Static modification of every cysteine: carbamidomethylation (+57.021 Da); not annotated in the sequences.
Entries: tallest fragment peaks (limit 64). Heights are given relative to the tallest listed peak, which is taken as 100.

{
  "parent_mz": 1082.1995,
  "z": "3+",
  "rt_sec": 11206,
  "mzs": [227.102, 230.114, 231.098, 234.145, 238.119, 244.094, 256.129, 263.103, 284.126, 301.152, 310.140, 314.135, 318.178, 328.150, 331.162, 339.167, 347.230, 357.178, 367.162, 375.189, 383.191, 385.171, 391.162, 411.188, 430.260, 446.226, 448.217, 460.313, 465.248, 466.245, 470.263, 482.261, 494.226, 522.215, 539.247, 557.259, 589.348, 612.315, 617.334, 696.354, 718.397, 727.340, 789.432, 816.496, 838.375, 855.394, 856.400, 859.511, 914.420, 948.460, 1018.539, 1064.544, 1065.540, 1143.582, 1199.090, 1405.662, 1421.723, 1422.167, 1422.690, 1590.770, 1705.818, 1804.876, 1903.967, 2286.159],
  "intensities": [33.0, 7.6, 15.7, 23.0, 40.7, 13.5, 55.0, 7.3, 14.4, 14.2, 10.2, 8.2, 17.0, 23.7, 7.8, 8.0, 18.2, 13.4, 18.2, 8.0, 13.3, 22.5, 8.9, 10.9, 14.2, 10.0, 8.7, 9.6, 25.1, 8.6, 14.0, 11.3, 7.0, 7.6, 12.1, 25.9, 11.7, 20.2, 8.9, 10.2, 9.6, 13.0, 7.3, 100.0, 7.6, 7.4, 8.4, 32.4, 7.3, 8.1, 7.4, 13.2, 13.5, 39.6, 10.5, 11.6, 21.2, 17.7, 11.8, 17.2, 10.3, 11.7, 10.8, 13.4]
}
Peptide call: ATTEPETTQPEGVVVN[Deamidated]GKEEEQTAEEILSK, very likely, 90%
Formula: C136H222N34O57
Precursor mass error: +7.7 ppm
Matched intensity: 43%
Bonds covered: 14 of 29
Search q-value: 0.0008
Protein match: Class II aldolase/adducin N-terminal domain-containing protein (ADD2, A0ABI7XLT3)
Protein positions: 635-664
Measured neutral mass: 3243.577 Da
Peak annotations:
- 256.129: b_3-H2O
- 1143.582: y_21++
- 557.259: int PETTQ
- 328.150: int TEP
- 234.145: y_2
- 385.171: b_4-H2O
- 1421.723: y_26++
- 347.230: y_3
- 1590.770: y_14
- 284.126: int PEG
- 301.152: int N[Deamidated]GK
- 2286.159: y_21
- 383.191: int PEGV
- 1422.690: b_14-H2O
- 589.348: y_5
- 1804.876: y_16
- 1405.662: y_12
- 482.261: int PEGVV
- 1903.967: y_17
- 1199.090: y_22-NH3++
- 1705.818: y_15
- 310.140: int TEP-H2O
- 718.397: y_6
- 460.313: y_4
- 331.162: int TTQ
- 1018.539: y_9
- 789.432: y_7

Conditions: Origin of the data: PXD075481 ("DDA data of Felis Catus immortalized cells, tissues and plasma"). Organism: Felis catus. Sample conditions: material: brain tissue; health: healthy. Proteolytic enzyme: trypsin. MS2 spectra: HCD, acquired on Q Exactive HF.